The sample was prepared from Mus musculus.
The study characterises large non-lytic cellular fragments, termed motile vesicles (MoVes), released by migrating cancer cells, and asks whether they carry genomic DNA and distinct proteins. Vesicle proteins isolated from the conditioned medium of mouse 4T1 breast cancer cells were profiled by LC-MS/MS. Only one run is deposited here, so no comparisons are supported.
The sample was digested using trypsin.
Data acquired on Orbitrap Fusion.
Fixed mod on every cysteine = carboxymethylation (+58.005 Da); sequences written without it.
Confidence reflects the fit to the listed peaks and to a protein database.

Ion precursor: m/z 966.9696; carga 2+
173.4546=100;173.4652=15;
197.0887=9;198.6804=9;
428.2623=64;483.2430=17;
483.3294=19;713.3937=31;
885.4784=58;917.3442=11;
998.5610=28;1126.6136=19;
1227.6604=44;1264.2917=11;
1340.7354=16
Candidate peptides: {"ACGDSTLTQITAGLDPVGR": "probable, 90%"}
PTMs: only the fixed ones | Elemental formula: C79H133N23O31S | Theoretical neutral mass: 1931.9259 Da | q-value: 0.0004 | Observed mass: 1931.925 Da
Ion assignments:
* 428.26 = y4
* 713.39 = y7
* 885.48 = y9
* 998.56 = y10
* 1126.61 = y11
* 1227.66 = y12
* 1340.74 = y13